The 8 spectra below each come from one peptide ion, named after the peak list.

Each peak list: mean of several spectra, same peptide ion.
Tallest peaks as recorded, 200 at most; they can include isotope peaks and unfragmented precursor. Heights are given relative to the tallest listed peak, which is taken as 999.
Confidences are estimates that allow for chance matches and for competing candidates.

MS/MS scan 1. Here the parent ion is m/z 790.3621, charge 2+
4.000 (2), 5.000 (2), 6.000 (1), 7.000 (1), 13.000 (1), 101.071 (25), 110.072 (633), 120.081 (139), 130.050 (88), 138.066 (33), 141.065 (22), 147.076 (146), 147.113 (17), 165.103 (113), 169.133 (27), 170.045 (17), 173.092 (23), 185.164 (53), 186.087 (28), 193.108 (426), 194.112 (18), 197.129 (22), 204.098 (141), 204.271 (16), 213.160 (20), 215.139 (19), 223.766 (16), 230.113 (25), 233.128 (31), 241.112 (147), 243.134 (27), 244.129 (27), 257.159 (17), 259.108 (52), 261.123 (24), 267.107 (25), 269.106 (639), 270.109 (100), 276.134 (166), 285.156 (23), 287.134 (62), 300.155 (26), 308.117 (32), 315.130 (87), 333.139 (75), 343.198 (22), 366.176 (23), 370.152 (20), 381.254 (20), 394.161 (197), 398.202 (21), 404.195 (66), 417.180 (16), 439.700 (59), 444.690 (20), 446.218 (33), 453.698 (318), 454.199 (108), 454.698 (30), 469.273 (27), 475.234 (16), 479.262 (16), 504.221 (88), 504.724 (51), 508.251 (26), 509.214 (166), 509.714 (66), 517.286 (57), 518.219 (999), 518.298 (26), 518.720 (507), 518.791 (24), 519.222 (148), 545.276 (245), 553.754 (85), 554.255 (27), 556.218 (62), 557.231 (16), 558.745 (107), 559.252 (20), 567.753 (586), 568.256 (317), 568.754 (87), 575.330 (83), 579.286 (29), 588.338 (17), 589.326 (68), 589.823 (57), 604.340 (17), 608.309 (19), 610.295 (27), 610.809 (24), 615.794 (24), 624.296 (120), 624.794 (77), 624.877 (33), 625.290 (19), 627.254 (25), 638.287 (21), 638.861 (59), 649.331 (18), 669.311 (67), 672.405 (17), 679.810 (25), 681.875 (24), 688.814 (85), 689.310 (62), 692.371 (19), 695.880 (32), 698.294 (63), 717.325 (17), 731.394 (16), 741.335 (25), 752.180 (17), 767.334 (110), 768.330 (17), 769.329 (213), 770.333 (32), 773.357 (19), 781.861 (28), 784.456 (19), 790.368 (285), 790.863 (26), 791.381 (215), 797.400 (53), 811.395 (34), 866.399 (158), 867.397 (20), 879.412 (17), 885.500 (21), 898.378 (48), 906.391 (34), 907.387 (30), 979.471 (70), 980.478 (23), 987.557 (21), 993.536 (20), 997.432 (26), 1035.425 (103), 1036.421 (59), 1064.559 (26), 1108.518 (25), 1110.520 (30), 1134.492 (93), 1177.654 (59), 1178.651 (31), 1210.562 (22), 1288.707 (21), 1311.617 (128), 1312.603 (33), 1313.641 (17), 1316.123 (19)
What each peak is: 147.076: y1; 204.098: y2; 333.139: y3; 446.218: y4; 811.395: y7; 1210.562: y12; 1311.617: y13; 269.106: b2; 370.152: b3; 556.218: b5; 627.254: b6; 698.294: b7; 769.329: b8; 906.391: b9; 453.698: b9++; 1035.425: b10; 518.219: b10++; 1134.492: b11; 567.753: b11++; 624.296: b12++; 688.814: b13++; 717.325: b14++; 130.050: y1-NH3; 186.087: y2-H2O; 315.130: y3-H2O; 444.690: b9-H2O++; 509.214: b10-H2O++; 558.745: b11-H2O++; 679.810: b13-H2O++; 241.112: a2; 741.335: a8; 790.368: precursor++; 173.092: internal-TA; 185.164: internal-VI-CO; 213.160: internal-VI; 215.139: internal-IE-CO; 243.134: internal-IE; 267.107: internal-HE; 300.155: internal-IEG; 366.176: internal-HEV; 479.262: internal-HEVI; 101.071: imm. Q; 110.072: imm. H; 270.109: b2 M+1; 454.199: b9++ M+1; 454.698: b9++ M+2; 509.714: b10-H2O++ M+1; 518.720: b10++ M+1; 519.222: b10++ M+2; 557.231: b5 M+1; 559.252: b11-H2O++ M+1; 568.256: b11++ M+1; 568.754: b11++ M+2; 624.794: b12++ M+1; 625.290: b12++ M+2; 689.310: b13++ M+1; 770.333: b8 M+1; 790.863: precursor++ M+1; 907.387: b9 M+1; 1036.421: b10 M+1; 1312.603: y13 M+1
First choice: HMTADAAAHEVIEGQ
Confidence: confident

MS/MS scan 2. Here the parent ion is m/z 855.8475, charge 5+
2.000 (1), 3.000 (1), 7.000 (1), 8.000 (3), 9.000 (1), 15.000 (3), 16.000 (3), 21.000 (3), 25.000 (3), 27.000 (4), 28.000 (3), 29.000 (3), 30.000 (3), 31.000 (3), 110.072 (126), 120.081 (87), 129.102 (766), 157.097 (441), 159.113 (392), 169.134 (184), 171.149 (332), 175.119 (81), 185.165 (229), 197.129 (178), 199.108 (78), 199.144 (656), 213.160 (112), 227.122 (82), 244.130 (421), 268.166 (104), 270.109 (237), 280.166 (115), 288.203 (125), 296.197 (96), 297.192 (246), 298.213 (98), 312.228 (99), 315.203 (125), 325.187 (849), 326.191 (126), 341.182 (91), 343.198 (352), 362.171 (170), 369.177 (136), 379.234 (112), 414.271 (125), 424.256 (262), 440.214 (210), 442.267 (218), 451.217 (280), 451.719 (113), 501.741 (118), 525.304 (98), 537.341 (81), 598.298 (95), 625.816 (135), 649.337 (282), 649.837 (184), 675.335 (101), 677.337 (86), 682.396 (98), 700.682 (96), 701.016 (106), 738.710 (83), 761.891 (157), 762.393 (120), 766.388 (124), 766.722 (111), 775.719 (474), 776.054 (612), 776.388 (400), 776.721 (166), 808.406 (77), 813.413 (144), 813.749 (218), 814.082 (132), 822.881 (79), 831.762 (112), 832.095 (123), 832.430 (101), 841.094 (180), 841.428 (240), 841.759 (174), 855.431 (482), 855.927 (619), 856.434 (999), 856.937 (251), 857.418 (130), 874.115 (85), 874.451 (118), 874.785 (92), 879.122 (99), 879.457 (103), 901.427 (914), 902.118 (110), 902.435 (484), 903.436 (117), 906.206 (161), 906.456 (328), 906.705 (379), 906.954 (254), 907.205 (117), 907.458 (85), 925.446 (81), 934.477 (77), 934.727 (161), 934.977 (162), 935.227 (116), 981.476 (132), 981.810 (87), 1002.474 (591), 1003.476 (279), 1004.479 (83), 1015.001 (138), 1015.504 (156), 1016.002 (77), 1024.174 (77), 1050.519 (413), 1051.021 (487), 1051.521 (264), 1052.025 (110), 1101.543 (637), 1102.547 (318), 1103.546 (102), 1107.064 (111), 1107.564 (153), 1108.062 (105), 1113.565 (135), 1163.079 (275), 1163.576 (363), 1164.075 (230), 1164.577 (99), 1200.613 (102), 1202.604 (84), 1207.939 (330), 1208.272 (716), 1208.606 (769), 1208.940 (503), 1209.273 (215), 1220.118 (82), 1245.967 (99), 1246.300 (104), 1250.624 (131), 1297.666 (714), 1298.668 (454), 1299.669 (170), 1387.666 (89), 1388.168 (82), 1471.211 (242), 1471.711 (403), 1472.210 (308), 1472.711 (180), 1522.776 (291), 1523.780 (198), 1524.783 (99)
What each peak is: 175.119: y1; 288.203: y2; 675.335: y5; 901.427: y7; 451.217: y7++; 1002.474: y8; 501.741: y8++; 1101.543: y9; 1200.613: y10; 1297.666: y11; 649.337: y11++; 1522.776: y13; 761.891: y13++; 1471.211: y26++; 1207.939: y33+++; 157.097: b2; 244.130: b3; 343.198: b4; 442.267: b5; 325.187: b4-H2O; 424.256: b5-H2O; 129.102: a2; 315.203: a4; 414.271: a5; 169.134: internal-PV-CO; 171.149: internal-VV-CO; 185.165: internal-VL-CO; 197.129: internal-PV; 199.108: internal-TP; 199.144: internal-VV; 213.160: internal-VL; 268.166: internal-LPG; 270.109: internal-PGD; 296.197: internal-PVV; 297.192: internal-KPA; 298.213: internal-VVV; 312.228: internal-VVL; 369.177: internal-PGDV; 440.214: internal-PGDVA; 110.072: imm. H; 326.191: b4-H2O M+1; 451.719: y7++ M+1; 649.837: y11++ M+1; 762.393: y13++ M+1; 902.435: y7 M+1; 903.436: y7 M+2; 1003.476: y8 M+1; 1004.479: y8 M+2; 1102.547: y9 M+1; 1103.546: y9 M+2; 1208.272: y33+++ M+1; 1208.606: y33+++ M+2; 1208.940: y33+++ M+3; 1298.668: y11 M+1; 1299.669: y11 M+2; 1471.711: y26++ M+1; 1472.210: y26++ M+2; 1472.711: y26++ M+3; 1523.780: y13 M+1; 1524.783: y13 M+2
First choice: GVSVVVLPGDVALKPAPEGATTHWYHAPQPVVTPEEEELR
Confidence: fairly confident

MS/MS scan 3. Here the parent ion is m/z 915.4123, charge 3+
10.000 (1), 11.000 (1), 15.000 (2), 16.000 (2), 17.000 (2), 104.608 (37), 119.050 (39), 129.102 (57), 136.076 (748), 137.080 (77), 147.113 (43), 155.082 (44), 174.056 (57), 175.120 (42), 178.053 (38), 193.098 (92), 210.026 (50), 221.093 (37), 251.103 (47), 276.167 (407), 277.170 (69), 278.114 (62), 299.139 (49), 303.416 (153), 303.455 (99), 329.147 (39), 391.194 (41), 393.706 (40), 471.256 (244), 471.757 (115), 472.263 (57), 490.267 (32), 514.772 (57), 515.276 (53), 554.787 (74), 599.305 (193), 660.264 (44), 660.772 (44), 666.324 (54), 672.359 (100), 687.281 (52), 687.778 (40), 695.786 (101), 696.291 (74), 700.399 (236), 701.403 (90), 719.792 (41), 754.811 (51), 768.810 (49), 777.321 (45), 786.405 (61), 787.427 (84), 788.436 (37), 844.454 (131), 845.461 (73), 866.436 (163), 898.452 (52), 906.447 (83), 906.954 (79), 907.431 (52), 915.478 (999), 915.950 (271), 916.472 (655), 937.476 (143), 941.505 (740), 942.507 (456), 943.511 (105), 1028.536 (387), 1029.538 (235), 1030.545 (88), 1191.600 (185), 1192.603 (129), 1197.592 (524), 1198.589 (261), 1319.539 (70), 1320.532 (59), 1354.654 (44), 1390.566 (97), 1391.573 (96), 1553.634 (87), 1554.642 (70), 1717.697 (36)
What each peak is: 175.120: y1; 276.167: y2; 391.194: y3; 490.267: y4; 700.399: y6; 787.427: y7; 844.454: y8; 941.505: y9; 471.256: y9++; 1028.536: y10; 514.772: y10++; 1191.600: y11; 1354.654: y12; 221.093: b2; 278.114: b3; 1319.539: b11; 660.264: b11++; 1390.566: b12; 695.786: b12++; 1553.634: b13; 777.321: b13++; 768.810: b13-NH3++; 193.098: a2; 155.082: internal-PG; 251.103: internal-YS; 329.147: internal-SPGS; 136.076: imm. Y; 137.080: imm. Y M+1; 277.170: y2 M+1; 471.757: y9++ M+1; 472.263: y9++ M+2; 515.276: y10++ M+1; 660.772: b11++ M+1; 696.291: b12++ M+1; 701.403: y6 M+1; 788.436: y7 M+1; 845.461: y8 M+1; 942.507: y9 M+1; 943.511: y9 M+2; 1029.538: y10 M+1; 1030.545: y10 M+2; 1192.603: y11 M+1; 1320.532: b11 M+1; 1391.573: b12 M+1; 1554.642: b13 M+1
First choice: GYGYDNRTNYDAYYSPGSPLVDTR
Confidence: confident

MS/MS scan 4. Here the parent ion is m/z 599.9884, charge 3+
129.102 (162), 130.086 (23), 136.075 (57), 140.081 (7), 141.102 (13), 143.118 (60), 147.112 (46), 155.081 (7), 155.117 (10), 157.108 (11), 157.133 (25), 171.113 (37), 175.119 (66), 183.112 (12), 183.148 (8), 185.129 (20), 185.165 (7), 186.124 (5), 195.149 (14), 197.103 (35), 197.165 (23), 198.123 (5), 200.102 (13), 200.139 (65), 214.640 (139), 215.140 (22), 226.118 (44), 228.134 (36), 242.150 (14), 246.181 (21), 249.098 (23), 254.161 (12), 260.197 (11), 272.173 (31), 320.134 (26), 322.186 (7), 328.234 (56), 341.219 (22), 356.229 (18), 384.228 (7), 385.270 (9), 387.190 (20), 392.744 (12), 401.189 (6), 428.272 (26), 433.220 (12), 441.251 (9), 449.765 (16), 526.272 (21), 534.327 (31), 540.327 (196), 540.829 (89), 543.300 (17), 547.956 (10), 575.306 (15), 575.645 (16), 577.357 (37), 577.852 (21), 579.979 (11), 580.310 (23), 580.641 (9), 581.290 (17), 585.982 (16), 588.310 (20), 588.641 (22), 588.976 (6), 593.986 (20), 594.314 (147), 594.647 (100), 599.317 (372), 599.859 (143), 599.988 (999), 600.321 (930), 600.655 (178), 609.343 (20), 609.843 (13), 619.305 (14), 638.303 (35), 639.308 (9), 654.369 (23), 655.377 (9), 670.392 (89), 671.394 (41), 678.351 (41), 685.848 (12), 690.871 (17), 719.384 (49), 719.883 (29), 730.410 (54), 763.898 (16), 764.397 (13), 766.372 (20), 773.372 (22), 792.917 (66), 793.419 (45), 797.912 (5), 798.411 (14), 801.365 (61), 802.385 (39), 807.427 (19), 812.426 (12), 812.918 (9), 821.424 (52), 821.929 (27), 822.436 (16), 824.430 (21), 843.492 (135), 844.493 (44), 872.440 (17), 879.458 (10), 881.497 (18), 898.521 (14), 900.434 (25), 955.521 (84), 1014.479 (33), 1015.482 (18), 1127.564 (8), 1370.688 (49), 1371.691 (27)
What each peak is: 175.119: y1; 272.173: y2; 428.272: y3; 214.640: y3++; 543.300: y4; 392.744: y6++; 898.521: y7; 449.765: y7++; 609.343: y10++; 690.871: y11++; 719.384: y12++; 792.917: y13++; 638.303: b6; 801.365: b7; 401.189: b7++; 900.434: b8; 1014.479: b9; 1127.564: b10; 1370.688: b12; 685.848: b12++; 763.898: b13++; 812.426: b14++; 157.108: y1-H2O; 254.161: y2-H2O; 526.272: y4-NH3; 654.369: y5-NH3; 384.228: y6-NH3++; 881.497: y7-NH3; 441.251: y7-NH3++; 197.103: b2-NH3; 773.372: a7; 872.440: a8; 593.986: precursor-H2O+++; 594.314: precursor-NH3+++; 599.988: precursor+++; 356.229: internal-NLK; 136.075: imm. Y; 215.140: y3++ M+1; 594.647: precursor-NH3+++ M+1; 600.321: precursor+++ M+1; 600.655: precursor+++ M+2; 609.843: y10++ M+1; 639.308: b6 M+1; 655.377: y5-NH3 M+1; 719.883: y12++ M+1; 764.397: b13++ M+1; 793.419: y13++ M+1; 812.918: b14++ M+1; 1015.482: b9 M+1; 1371.691: b12 M+1
First choice: GRFGYGYVNLKDRPR
Confidence: confident

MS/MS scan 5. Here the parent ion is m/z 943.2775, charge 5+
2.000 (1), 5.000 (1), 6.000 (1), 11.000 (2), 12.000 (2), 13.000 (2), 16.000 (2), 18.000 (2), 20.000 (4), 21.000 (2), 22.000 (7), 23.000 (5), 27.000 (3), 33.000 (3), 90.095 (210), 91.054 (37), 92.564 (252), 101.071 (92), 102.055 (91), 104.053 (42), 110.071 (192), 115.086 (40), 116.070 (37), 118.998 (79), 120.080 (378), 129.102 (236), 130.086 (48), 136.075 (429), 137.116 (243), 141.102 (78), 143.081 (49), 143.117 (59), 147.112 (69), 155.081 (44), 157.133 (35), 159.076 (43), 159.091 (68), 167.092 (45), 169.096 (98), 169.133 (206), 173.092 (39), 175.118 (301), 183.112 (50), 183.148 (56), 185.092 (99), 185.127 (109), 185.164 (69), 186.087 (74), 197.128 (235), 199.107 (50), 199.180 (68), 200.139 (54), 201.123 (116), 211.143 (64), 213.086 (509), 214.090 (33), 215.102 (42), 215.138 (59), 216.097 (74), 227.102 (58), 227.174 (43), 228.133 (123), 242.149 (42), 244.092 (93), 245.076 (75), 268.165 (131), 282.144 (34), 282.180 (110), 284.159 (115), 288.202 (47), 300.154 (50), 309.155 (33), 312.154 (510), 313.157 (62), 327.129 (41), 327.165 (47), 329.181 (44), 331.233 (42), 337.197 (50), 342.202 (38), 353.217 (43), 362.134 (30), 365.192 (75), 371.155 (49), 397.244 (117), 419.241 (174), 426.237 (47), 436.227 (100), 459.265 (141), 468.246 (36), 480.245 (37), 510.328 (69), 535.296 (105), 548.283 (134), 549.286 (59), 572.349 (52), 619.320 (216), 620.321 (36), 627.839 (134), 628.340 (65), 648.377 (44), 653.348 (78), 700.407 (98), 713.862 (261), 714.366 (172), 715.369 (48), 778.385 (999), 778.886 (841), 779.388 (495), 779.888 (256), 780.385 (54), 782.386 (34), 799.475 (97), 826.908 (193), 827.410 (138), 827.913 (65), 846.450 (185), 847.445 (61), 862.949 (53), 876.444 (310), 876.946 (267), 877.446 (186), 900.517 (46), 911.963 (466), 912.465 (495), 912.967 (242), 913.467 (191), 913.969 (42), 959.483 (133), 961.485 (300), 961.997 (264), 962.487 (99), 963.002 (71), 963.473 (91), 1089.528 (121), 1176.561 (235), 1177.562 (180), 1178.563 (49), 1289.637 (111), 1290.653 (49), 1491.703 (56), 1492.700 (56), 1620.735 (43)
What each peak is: 175.118: y1; 288.202: y2; 419.241: y3; 548.283: y4; 619.320: y5; 846.450: y7; 1089.528: y9; 1176.561: y10; 1289.637: y11; 1491.703: y13; 1620.735: y14; 228.133: b3; 365.192: b4; 436.227: b5; 535.296: b6; 648.377: b7; 959.483: b10; 480.245: b10++; 627.839: b13++; 713.862: b15++; 778.385: b16++; 826.908: b17++; 876.444: b18++; 911.963: b19++; 143.117: a2; 200.139: a3; 337.197: a4; 157.133: internal-LA-CO; 169.133: internal-PV-CO; 183.112: internal-LS-H2O; 183.148: internal-LP-CO; 185.092: internal-PD-CO; 185.127: internal-LA; 197.128: internal-PV; 199.107: internal-EP-CO; 199.180: internal-IL-CO; 201.123: internal-LS; 211.143: internal-LP; 213.086: internal-PD; 215.102: internal-DV; 216.097: internal-SQ; 227.102: internal-EP; 227.174: internal-IL; 244.092: internal-QD; 245.076: internal-DE; 268.165: internal-PVA; 312.154: internal-PDV; 329.181: internal-LSQ; 342.202: internal-ILD; 353.217: internal-PVVG; 468.246: internal-PVVGD; 653.348: internal-PDVILD; 101.071: imm. Q; 102.055: imm. E; 104.053: imm. M; 110.071: imm. H; 136.075: imm. Y; 214.090: internal-PD M+1; 313.157: internal-PDV M+1; 549.286: y4 M+1; 620.321: y5 M+1; 628.340: b13++ M+1; 714.366: b15++ M+1; 778.886: b16++ M+1; 779.388: b16++ M+2; 779.888: b16++ M+3; 827.410: b17++ M+1; 827.913: b17++ M+2; 847.445: y7 M+1; 876.946: b18++ M+1; 877.446: b18++ M+2; 912.465: b19++ M+1; 912.967: b19++ M+2; 913.467: b19++ M+3; 1177.562: y10 M+1; 1178.563: y10 M+2; 1290.653: y11 M+1; 1492.700: y13 M+1
First choice: GLGHAVLCAHPVVGDEPVAVILPDVILDEYESDLSQDNLAEMIR
Confidence: confident

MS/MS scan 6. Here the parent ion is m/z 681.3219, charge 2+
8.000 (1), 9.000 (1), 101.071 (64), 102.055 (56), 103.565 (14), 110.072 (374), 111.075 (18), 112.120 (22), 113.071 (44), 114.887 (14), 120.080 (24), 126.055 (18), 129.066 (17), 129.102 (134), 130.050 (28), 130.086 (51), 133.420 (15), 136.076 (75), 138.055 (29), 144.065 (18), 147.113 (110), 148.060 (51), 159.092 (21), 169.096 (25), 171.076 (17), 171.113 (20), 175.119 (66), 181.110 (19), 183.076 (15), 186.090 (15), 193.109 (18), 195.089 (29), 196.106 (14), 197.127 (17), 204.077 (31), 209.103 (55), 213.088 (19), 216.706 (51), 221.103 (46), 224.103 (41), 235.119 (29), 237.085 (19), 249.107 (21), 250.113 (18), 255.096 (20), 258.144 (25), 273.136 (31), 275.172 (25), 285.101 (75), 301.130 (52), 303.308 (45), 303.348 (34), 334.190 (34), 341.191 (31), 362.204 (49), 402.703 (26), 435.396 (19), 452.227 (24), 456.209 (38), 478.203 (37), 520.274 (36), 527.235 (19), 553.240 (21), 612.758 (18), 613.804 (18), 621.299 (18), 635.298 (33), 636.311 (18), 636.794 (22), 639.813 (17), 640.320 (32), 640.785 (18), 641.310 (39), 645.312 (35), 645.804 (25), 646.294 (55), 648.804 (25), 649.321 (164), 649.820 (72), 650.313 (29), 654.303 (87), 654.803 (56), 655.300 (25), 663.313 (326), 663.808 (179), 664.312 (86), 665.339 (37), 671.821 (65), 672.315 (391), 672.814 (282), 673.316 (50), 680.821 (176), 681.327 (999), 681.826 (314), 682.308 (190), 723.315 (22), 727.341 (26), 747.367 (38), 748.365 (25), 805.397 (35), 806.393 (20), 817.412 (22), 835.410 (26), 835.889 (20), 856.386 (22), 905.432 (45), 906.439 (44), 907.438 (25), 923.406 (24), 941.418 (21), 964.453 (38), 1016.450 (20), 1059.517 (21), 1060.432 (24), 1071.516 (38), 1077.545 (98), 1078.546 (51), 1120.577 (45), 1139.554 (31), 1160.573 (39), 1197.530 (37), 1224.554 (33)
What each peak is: 147.113: y1; 275.172: y2; 362.204: y3; 520.274: y5; 635.298: y6; 835.410: y8; 964.453: y9; 1077.545: y10; 1224.554: y11; 285.101: b2; 527.235: b4; 727.341: b6; 129.102: y1-H2O; 130.086: y1-NH3; 258.144: y2-NH3; 817.412: y8-H2O; 1059.517: y10-H2O; 1160.573: y11-CH4SO; 221.103: b2-CH4SO; 334.190: b3-CH4SO; 456.209: b8-H2O++; 1197.530: b11-H2O; 649.321: precursor-CH4SO++; 672.315: precursor-H2O++; 681.327: precursor++; 101.071: imm. Q; 102.055: imm. E; 110.072: imm. H; 111.075: imm. H M+1; 636.311: y6 M+1; 649.820: precursor-CH4SO++ M+1; 650.313: precursor-CH4SO++ M+2; 672.814: precursor-H2O++ M+1; 673.316: precursor-H2O++ M+2; 681.826: precursor++ M+1; 1078.546: y10 M+1
First choice: HM[Oxidation]LESIDSASQK
Confidence: confident

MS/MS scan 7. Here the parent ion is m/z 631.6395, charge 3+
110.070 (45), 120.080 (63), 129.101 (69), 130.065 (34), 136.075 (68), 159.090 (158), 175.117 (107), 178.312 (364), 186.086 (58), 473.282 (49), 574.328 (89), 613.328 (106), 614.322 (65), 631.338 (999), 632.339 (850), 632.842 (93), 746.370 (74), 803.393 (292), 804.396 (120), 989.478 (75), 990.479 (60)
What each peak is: 175.117: y1; 473.282: y4; 574.328: y5; 746.370: y7; 803.393: y8; 989.478: y9; 186.086: b2; 120.080: imm. F; 159.090: imm. W; 804.396: y8 M+1; 990.479: y9 M+1
First choice: GQTVWFNAWGGDTAINR
Confidence: fairly confident

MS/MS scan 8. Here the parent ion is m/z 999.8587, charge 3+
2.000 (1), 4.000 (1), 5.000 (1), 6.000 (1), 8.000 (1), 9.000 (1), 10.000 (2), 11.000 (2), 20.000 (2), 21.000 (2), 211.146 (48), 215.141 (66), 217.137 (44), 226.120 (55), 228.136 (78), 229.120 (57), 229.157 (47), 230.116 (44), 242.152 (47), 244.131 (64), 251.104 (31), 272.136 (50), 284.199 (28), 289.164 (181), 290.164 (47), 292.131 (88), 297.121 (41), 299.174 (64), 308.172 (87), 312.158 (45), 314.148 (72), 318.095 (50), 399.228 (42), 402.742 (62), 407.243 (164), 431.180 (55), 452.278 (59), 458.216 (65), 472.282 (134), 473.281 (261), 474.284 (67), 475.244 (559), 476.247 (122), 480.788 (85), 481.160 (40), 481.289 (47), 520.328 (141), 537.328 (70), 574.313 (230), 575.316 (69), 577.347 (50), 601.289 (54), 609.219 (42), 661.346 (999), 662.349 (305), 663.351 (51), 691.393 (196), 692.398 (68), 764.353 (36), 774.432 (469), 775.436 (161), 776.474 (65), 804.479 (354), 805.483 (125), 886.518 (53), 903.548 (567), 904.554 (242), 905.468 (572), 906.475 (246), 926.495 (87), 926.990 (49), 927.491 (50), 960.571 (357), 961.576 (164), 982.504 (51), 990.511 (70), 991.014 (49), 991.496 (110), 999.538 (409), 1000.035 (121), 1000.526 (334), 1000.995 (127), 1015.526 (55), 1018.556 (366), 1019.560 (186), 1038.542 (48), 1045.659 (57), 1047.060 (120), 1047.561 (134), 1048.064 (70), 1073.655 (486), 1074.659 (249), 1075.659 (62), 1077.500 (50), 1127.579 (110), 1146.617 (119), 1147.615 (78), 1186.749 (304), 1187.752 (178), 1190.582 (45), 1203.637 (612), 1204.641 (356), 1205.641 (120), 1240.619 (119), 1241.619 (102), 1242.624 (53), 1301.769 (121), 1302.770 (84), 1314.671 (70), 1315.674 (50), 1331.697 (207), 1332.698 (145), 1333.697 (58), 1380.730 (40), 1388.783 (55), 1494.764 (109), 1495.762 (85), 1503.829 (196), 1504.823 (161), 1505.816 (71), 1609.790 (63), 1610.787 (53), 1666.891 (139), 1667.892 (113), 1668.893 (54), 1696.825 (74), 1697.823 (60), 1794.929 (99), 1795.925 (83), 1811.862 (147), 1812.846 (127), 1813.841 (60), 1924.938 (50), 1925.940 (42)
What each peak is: 289.164: y2; 475.244: y3; 574.313: y4; 661.346: y5; 774.432: y6; 905.468: y7; 1018.556: y8; 1146.617: y9; 1203.637: y10; 1331.697: y11; 1494.764: y12; 1609.790: y13; 1696.825: y14; 1811.862: y15; 1924.938: y16; 308.172: b3; 407.243: b4; 520.328: b5; 577.347: b6; 691.393: b7; 804.479: b8; 402.742: b8++; 903.548: b9; 452.278: b9++; 960.571: b10; 480.788: b10++; 1073.655: b11; 537.328: b11++; 1186.749: b12; 1301.769: b13; 1503.829: b15; 1666.891: b16; 926.495: b18++; 990.511: b19++; 1047.060: b20++; 272.136: y2-NH3; 458.216: y3-NH3; 1314.671: y11-NH3; 886.518: b9-NH3; 1038.542: b20-NH3++; 776.474: a8; 1045.659: a11; 228.136: internal-NL; 229.120: internal-ID; 242.152: internal-QL; 284.199: internal-GLI; 292.131: internal-YQ; 299.174: internal-GQL; 314.148: internal-QGQ; 318.095: internal-DSD; 399.228: internal-GLID; 431.180: internal-IDSD; 481.160: internal-DSDY; 290.164: y2 M+1; 476.247: y3 M+1; 481.289: b10++ M+1; 575.316: y4 M+1; 662.349: y5 M+1; 663.351: y5 M+2; 692.398: b7 M+1; 775.436: y6 M+1; 805.483: b8 M+1; 904.554: b9 M+1; 906.475: y7 M+1; 926.990: b18++ M+1; 927.491: b18++ M+2; 961.576: b10 M+1; 991.014: b19++ M+1; 1019.560: y8 M+1; 1047.561: b20++ M+1; 1048.064: b20++ M+2; 1074.659: b11 M+1; 1075.659: b11 M+2; 1147.615: y9 M+1; 1187.752: b12 M+1; 1204.641: y10 M+1; 1205.641: y10 M+2; 1302.770: b13 M+1; 1315.674: y11-NH3 M+1; 1332.698: y11 M+1; 1333.697: y11 M+2; 1495.762: y12 M+1; 1504.823: b15 M+1; 1505.816: b15 M+2; 1610.787: y13 M+1; 1667.892: b16 M+1; 1668.893: b16 M+2; 1697.823: y14 M+1; 1812.846: y15 M+1; 1813.841: y15 M+2; 1925.940: y16 M+1
First choice: HGIVLGNLVGLIDSDYQGQLMISVWNR
Confidence: confident

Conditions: Source organism: Escherichia coli. Which fragmentation method? HCD.